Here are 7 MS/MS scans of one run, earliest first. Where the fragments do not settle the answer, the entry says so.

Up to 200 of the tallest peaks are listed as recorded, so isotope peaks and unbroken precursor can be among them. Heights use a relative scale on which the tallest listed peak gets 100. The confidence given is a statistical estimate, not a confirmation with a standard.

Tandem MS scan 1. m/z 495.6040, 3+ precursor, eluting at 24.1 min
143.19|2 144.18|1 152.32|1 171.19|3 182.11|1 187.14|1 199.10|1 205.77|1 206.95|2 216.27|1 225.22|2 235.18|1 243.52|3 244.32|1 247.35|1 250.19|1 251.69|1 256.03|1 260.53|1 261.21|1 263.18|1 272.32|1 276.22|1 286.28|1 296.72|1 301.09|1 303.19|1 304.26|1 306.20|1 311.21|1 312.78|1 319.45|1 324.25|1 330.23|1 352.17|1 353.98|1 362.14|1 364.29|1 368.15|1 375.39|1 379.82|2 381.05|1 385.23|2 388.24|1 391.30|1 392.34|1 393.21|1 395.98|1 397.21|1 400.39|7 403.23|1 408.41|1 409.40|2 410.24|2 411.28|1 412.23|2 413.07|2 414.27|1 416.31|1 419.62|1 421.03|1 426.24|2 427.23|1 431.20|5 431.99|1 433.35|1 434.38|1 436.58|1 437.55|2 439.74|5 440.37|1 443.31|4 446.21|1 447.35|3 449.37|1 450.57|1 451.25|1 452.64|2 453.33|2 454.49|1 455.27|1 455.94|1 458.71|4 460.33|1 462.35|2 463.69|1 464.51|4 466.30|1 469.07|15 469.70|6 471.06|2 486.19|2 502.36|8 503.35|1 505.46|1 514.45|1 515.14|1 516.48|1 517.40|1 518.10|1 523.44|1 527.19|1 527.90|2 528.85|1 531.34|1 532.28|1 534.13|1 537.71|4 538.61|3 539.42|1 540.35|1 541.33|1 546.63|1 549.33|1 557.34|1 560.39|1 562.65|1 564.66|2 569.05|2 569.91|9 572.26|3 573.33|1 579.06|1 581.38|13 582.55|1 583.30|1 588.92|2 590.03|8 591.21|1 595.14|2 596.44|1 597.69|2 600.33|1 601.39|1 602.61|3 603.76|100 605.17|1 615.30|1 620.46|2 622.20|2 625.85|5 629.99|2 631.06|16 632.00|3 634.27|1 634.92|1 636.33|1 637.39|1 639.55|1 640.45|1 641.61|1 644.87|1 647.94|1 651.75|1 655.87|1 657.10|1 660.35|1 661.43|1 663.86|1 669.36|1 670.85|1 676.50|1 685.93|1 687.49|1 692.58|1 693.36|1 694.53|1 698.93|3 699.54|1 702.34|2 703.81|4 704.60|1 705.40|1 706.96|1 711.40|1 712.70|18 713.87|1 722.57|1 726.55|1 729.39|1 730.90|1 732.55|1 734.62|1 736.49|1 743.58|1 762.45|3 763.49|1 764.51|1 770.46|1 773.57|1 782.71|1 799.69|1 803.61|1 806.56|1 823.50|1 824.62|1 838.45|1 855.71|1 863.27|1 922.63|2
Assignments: 431.20 = y3+; 502.36 = y4+; 400.39 = y7++; 464.51 = y8++; 537.71 = y9++; 581.38 = y10++; 631.06 = y11++; 225.22 = b2+; 527.90 = b10++; 503.35 = y4+ isotope
Peptide: AH[Oxidation]VSFKPTVAQQR 0.70 or something unlisted 0.30
Observed mass: 1483.790 Da

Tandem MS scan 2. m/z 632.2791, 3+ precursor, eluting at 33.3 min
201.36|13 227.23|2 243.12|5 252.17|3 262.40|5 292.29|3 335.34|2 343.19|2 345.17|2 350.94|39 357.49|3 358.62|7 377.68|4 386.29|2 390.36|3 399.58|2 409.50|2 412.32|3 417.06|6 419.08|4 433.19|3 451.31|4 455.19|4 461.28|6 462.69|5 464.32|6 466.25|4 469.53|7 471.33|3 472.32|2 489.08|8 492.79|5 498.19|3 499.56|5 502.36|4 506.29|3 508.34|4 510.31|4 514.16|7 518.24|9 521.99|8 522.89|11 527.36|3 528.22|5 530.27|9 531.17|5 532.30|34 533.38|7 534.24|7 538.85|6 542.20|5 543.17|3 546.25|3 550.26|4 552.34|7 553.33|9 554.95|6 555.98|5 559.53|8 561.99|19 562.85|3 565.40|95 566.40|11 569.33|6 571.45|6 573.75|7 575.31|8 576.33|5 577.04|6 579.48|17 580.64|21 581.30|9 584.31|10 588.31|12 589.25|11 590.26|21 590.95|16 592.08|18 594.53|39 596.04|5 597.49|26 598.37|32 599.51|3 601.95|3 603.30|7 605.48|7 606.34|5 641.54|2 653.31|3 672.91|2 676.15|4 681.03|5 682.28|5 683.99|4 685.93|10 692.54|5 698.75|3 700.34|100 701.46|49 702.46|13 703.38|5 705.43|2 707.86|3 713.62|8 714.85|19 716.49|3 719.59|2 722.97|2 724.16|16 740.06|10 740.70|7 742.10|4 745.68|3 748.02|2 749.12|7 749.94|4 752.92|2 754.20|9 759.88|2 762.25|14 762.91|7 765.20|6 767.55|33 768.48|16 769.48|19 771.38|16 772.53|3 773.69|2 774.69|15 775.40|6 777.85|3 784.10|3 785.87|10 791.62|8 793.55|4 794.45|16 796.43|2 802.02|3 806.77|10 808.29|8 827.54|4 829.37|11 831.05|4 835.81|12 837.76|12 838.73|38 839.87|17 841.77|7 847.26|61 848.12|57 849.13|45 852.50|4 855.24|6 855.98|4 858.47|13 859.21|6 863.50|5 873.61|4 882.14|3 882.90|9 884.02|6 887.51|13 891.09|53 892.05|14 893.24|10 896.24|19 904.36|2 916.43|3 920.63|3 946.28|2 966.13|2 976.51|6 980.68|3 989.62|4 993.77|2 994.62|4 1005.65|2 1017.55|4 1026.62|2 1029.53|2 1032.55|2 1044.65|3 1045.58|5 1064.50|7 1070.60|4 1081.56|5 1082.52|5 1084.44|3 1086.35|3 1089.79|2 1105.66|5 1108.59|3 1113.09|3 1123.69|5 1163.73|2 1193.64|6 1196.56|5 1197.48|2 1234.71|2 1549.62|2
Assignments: 532.30 = y4+; 603.30 = y5+; 700.34 = y6+; 350.94 = y6++; 771.38 = y7+; 858.47 = y8+; 724.16 = y12++; 767.55 = y13++; 891.09 = y15++; 594.53 = y15+++; 201.36 = b2+; 598.37 = b10++; 785.87 = b14-H2O++; 533.38 = y4+ isotope; 701.46 = y6+ isotope; 772.53 = y7+ isotope
Peptide: LSC[Carbamidomethyl]SYSHW[Oxidation]SAPAPQC[Carbamidomethyl]K 0.65 or LSC[Carbamidomethyl]SYSH[Oxidation]WSAPAPQC[Carbamidomethyl]K 0.10 or something unlisted 0.25
Observed mass: 1893.815 Da

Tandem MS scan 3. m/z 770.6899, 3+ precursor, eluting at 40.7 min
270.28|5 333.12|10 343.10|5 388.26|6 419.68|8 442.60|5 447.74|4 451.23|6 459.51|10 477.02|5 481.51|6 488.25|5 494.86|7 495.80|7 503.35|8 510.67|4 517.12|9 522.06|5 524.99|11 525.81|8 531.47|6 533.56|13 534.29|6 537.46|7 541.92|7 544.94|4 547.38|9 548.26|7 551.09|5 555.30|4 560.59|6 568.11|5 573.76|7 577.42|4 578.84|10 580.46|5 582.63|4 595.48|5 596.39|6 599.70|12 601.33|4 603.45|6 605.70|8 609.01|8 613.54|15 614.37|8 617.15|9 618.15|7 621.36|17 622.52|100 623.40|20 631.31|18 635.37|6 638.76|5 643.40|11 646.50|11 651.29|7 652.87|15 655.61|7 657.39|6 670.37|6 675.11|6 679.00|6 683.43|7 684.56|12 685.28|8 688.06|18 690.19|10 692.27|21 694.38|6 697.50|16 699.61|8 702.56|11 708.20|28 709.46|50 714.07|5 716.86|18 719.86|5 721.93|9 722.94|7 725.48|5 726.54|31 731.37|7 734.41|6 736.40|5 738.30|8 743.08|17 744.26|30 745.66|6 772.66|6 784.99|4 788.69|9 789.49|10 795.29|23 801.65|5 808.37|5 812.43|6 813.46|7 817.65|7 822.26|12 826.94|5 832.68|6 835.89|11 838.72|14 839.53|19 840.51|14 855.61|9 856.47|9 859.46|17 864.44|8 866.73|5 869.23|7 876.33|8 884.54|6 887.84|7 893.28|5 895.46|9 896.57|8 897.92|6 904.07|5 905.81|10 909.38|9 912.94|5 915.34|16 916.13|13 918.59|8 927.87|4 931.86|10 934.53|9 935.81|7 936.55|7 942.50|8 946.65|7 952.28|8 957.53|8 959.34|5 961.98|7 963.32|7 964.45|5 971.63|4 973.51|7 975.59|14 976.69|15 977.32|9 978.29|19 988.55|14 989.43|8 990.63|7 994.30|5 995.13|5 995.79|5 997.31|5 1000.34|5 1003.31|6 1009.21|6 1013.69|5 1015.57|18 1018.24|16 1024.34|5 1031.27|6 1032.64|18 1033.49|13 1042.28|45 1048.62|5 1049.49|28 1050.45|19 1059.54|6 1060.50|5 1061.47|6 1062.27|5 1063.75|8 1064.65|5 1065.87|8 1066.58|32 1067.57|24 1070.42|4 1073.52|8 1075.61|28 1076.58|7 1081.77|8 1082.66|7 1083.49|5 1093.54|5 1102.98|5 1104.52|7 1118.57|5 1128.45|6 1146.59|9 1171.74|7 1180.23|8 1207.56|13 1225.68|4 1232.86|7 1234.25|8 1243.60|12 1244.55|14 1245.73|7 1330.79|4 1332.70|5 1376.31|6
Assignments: 388.26 = y3+; 503.35 = y4+; 631.31 = y5+; 744.26 = y6+; 859.46 = y7+; 988.55 = y8+; 1075.61 = y9+; 1146.59 = y10+; 1243.60 = y11+; 622.52 = y11++; 688.06 = y12++; 1066.58 = b9+; 1018.24 = b18++; 1049.49 = b9-NH3+; 989.43 = y8+ isotope; 1050.45 = b9-NH3+ isotope; 1067.57 = b9+ isotope; 1076.58 = y9+ isotope
Peptide: QGHPEN[Deamidated]RDMPASEDLQDLQK at M+1 0.80 or Q[Deamidated]GHPENRDMPASEDLQDLQK at M+1 0.10
Observed mass: 2309.048 Da (M+1 peak)

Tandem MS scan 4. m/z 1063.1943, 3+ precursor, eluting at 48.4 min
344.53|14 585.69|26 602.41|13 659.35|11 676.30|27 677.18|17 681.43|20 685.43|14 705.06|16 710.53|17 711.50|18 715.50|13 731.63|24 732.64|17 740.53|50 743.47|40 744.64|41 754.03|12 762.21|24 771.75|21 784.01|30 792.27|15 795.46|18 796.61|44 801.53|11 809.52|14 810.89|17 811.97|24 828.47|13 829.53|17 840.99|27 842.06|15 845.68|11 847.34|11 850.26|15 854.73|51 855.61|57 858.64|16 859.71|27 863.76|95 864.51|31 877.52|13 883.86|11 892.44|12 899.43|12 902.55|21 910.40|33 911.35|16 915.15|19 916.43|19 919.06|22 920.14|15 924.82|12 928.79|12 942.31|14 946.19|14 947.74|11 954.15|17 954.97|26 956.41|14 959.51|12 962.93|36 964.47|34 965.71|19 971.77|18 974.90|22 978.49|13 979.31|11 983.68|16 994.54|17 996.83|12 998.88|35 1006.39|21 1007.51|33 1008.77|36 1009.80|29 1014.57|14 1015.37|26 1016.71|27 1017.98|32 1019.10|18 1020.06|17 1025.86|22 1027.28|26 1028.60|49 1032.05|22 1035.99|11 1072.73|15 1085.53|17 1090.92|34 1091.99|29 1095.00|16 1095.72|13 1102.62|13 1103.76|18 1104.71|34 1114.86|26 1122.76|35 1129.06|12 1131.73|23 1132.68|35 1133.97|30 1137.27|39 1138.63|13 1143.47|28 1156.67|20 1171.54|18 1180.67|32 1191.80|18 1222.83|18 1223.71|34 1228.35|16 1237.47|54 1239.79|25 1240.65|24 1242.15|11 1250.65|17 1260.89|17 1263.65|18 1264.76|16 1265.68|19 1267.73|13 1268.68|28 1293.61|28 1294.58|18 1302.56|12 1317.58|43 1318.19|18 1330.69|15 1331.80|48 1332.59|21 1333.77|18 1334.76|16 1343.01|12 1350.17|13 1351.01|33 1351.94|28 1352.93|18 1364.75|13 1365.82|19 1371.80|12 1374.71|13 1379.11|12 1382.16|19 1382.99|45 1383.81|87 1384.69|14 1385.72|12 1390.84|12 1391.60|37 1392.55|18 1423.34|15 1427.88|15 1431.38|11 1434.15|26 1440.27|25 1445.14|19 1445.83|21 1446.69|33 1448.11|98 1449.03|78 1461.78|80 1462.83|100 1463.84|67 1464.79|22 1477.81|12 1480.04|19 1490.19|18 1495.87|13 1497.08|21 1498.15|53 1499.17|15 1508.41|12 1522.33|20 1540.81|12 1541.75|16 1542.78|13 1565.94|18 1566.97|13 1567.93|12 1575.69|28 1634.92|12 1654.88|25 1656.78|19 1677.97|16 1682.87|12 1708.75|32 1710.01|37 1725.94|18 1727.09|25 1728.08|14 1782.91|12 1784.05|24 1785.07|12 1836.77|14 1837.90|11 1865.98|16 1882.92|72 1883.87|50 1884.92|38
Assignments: 602.41 = y5+; 715.50 = y6+; 828.47 = y7+; 1016.71 = y9+; 1103.76 = y10+; 1263.65 = y11+; 1364.75 = y12+; 1461.78 = y13+; 1708.75 = y15+; 1836.77 = y16+; 919.06 = y16++; 1090.92 = y19++; 1239.79 = y22++; 1317.58 = y23++; 1391.60 = y24++; 998.88 = y26+++; 1565.94 = y27++; 710.53 = b6+; 1007.51 = b9+; 1223.71 = b11+; 740.53 = b13++; 784.01 = b14++; 863.76 = b15++; 962.93 = b17++; 1137.27 = b20++; 1180.67 = b21++; 1237.47 = b22++; 1293.61 = b23++; 1351.01 = b24++; 1379.11 = b25++; 1448.11 = y25++ or b26++; 1264.76 = y11+ isotope; 1837.90 = y16+ isotope
Peptide: GHVLFRPTVSQ[Deamidated]QQSC[Carbamidomethyl]PTC[Carbamidomethyl]STSLLNGHFK 0.55 or GHVLFRPTVSQQ[Deamidated]QSC[Carbamidomethyl]PTC[Carbamidomethyl]STSLLNGHFK 0.25 or GHVLFRPTVSQQQ[Deamidated]SC[Carbamidomethyl]PTC[Carbamidomethyl]STSLLNGHFK 0.05 or something unlisted 0.15
Observed mass: 3186.561 Da

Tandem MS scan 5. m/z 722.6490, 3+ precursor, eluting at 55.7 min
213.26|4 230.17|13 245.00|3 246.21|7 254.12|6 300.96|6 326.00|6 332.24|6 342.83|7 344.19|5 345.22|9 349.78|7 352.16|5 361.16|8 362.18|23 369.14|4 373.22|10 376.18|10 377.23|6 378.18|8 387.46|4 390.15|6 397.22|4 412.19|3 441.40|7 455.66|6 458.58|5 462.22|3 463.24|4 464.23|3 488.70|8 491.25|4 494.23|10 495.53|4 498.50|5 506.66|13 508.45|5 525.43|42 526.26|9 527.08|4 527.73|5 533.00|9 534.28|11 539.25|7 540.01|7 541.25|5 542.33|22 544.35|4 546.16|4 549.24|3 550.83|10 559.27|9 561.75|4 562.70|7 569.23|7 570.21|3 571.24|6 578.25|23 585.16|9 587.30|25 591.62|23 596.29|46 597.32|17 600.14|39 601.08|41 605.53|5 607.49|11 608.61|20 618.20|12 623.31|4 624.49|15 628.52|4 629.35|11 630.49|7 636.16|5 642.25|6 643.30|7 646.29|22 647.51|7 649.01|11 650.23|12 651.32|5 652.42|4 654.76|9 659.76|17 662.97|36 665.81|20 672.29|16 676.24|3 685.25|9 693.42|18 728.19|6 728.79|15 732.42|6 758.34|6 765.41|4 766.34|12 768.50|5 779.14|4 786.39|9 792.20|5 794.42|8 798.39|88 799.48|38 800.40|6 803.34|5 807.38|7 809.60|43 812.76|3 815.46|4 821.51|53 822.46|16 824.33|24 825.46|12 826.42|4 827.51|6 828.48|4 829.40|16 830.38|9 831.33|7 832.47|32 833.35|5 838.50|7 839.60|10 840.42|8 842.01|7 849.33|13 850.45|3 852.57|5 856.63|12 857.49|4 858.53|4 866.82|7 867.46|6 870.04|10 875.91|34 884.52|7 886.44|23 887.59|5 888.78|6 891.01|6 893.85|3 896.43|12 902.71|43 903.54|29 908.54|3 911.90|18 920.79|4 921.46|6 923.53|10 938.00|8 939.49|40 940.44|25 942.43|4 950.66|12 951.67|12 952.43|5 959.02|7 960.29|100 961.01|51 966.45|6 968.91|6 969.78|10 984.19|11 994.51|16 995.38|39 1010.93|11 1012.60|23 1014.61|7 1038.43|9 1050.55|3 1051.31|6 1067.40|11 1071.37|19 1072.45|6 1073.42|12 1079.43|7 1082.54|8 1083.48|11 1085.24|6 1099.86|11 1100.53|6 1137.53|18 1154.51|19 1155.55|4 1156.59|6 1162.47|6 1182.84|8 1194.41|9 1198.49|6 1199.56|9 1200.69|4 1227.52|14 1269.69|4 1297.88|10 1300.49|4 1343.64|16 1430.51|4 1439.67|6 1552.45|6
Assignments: 362.18 = y3+; 525.43 = y4+; 596.29 = y5+; 824.33 = y7+; 939.49 = y8+; 1067.40 = y9+; 534.28 = y9++; 1154.51 = y10+; 659.76 = y11++; 230.17 = b2+; 491.25 = b4+; 849.33 = b7+; 1012.60 = b8+; 1227.52 = b10+; 821.51 = b14++; 902.71 = b15++; 960.29 = b16++; 345.22 = y3-NH3+; 693.42 = y6-H2O+; 587.30 = b5-H2O+; 995.38 = b8-NH3+; 662.97 = b11-H2O++; 578.25 = y10++ or y5-H2O+; 526.26 = y4+ isotope; 597.32 = y5+ isotope; 825.46 = y7+ isotope; 850.45 = b7+ isotope; 940.44 = y8+ isotope; 1155.55 = y10+ isotope
Peptide: TQFNNN[Deamidated]EYSQDLDAYNTK 0.50 or TQFNN[Deamidated]NEYSQDLDAYNTK 0.25 or TQFN[Deamidated]NNEYSQDLDAYNTK 0.10 or TQ[Deamidated]FNNNEYSQDLDAYNTK 0.05
Observed mass: 2164.925 Da

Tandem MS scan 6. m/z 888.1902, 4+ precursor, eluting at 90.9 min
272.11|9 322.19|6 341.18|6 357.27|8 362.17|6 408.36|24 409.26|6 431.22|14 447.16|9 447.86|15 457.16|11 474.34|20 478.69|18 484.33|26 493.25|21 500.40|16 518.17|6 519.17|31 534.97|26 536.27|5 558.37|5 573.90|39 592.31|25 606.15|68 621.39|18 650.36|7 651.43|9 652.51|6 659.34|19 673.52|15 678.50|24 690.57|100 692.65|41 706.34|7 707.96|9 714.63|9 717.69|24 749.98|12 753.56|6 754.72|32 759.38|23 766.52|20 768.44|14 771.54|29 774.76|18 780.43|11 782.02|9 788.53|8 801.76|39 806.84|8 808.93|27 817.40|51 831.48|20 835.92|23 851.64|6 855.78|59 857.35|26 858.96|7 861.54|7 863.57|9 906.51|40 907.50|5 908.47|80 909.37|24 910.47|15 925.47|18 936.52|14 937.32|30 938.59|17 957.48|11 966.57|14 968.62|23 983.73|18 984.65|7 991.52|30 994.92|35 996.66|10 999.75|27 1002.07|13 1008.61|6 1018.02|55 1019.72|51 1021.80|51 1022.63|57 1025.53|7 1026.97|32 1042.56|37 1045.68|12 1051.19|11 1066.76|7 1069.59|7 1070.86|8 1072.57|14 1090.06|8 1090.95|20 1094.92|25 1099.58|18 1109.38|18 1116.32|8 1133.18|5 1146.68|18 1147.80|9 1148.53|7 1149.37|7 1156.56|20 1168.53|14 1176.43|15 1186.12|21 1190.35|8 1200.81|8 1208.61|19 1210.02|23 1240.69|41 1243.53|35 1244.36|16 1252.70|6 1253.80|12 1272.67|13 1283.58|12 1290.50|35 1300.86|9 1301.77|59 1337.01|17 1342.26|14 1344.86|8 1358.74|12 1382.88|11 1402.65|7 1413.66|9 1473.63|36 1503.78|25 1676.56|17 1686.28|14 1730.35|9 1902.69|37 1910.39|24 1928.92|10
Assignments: 322.19 = y5++; 999.75 = y8+; 500.40 = y8++; 1243.53 = y10+; 1300.86 = y11+; 707.96 = y13++; 937.32 = y18++; 994.92 = y19++; 1156.56 = y22++; 771.54 = y22+++; 1402.65 = y26++; 1283.58 = y11-NH3+; 851.64 = y16-H2O++; 906.51 = b17-H2O++; 1008.61 = b19-H2O++; 1244.36 = y10+ isotope
Peptide: DTAPMDNTFLMVKPNGPGFTGGGFPLRSTKM[Oxidation]TF at M+1 0.20 or DTAPMDNTFLMVKPNGP[Oxidation]GFTGGGFPLRSTKMTF at M+1 0.10 or something unlisted 0.70
Observed mass: 3548.732 Da (M+1 peak)

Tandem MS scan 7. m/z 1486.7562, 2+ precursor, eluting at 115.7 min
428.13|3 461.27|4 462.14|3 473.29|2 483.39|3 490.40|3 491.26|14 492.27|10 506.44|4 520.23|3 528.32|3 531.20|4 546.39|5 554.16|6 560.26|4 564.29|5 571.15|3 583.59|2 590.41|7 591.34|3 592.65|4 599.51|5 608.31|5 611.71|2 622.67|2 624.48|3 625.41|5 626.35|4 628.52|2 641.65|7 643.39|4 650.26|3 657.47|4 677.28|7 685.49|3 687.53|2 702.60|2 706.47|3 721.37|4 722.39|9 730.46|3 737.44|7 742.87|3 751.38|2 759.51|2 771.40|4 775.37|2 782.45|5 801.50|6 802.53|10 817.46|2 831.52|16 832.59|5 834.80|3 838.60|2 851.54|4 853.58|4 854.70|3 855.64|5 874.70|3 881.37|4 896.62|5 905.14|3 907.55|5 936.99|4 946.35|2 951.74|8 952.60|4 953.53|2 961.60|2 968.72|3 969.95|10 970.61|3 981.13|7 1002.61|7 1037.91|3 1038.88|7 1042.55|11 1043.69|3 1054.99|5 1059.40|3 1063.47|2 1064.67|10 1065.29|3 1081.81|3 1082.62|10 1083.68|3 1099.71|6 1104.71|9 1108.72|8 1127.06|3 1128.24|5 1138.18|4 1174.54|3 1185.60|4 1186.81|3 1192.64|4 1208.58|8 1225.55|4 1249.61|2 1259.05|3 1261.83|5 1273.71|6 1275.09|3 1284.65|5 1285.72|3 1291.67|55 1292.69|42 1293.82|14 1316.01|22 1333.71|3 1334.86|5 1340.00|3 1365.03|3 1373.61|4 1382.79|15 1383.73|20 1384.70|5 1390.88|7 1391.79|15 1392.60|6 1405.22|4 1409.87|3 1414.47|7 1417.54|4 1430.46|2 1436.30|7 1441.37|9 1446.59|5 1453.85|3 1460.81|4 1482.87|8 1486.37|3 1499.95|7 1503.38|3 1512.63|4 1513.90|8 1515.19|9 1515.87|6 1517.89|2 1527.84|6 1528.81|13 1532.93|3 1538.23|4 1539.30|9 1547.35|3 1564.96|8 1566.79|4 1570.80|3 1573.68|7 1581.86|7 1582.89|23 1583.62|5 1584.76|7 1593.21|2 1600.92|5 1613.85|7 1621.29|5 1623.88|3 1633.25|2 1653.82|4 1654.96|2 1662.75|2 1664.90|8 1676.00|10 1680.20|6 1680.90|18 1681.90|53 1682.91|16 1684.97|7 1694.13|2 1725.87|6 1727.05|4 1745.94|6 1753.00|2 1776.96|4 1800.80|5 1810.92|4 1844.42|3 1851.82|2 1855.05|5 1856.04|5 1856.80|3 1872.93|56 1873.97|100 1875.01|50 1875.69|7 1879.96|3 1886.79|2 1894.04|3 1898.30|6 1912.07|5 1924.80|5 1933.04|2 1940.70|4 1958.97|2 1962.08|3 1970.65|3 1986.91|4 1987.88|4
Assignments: 491.26 = y4+; 590.41 = y5+; 831.52 = y7+; 1291.67 = y11+; 1527.84 = y13+; 1872.93 = y16+; 1108.72 = y19++; 1316.01 = y23++; 1582.89 = b14+; 1681.90 = b15+; 473.29 = y4-H2O+; 1082.62 = b10-H2O+; 1564.96 = b14-H2O+; 1664.90 = b15-NH3+; 591.34 = y5+ isotope; 832.59 = y7+ isotope; 1292.69 = y11+ isotope; 1682.91 = b15+ isotope
Peptide: LNDLN[Deamidated]SVLVMPTFHVPFTDLQVPSC[Carbamidomethyl]K 0.45 or LN[Deamidated]DLNSVLVMPTFHVPFTDLQVPSC[Carbamidomethyl]K 0.35 or something unlisted 0.20
Observed mass: 2971.498 Da

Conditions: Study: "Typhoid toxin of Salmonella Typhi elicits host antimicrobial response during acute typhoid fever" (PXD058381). The analysed material came from Homo sapiens. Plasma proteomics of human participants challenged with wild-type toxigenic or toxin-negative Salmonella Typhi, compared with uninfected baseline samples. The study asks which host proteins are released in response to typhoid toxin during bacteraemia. Plasma immunodepleted of 14 abundant proteins (MARS-14), acetone precipitated, S-Trap trypsin digestion; nanoLC (125 min gradient, C18) on Orbitrap Elite, label-free quantification with MaxQuant. Conditions of this sample: material: blood plasma, immunodepleted of 14 abundant proteins. Proteins were digested with trypsin. MS/MS on LTQ Orbitrap Elite, fragmentation by CID. Expect fragment mass errors of up to 0.5 m/z.